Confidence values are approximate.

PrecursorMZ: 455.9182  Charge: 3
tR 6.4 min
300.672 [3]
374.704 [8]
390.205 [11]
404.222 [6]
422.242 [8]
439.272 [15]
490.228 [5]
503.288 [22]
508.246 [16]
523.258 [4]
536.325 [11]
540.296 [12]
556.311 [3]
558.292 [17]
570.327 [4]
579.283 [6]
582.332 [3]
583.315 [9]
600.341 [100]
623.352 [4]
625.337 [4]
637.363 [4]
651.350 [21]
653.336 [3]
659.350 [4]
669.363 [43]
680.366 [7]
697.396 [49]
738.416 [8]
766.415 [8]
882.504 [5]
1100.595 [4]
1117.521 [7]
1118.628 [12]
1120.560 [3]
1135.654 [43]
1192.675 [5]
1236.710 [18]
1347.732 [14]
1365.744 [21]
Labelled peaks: {"390.205": "y3", "503.288": "y4", "600.341": "y5", "300.672": "y5^2+", "697.396": "y6", "882.504": "y8", "1135.654": "y10", "1236.710": "y11", "669.363": "b6", "766.415": "b7", "582.332": "y5-H2O", "583.315": "y5-NH3", "680.366": "y6-NH3", "1118.628": "y10-NH3", "523.258": "b5-H2O", "651.350": "b6-H2O", "374.704": "b7-H2O^2+", "738.416": "a7", "1365.744": "prec", "422.242": "internal-PPLN", "439.272": "internal-PRGK", "536.325": "internal-PRGKP"}
Rank 1: ETPRGKPPLNTR, probability 0.99
Formula: C58H100N20O18; Protein: Heme oxygenase 1 (HMOX1, P09601); Position in protein: 251-262; Species: Homo sapiens; Observed mass: 1364.733 Da
Probably mixed in: FGKAPGTPH [z=2] - b4 404.222, y5 508.246, b6 558.292, y6 579.283, b7 659.350

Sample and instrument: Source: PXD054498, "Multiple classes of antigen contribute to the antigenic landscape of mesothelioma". The sample was taken from Homo sapiens. Conditions of this sample: material: pleural effusion cells; clinical group: epithelioid malignant pleural mesothelioma; extract: HLA class I peptides (W6/32 immunoprecipitation). Measurement was carried out with no protease digestion. Recorded on Bruker Daltonics timsTOF series.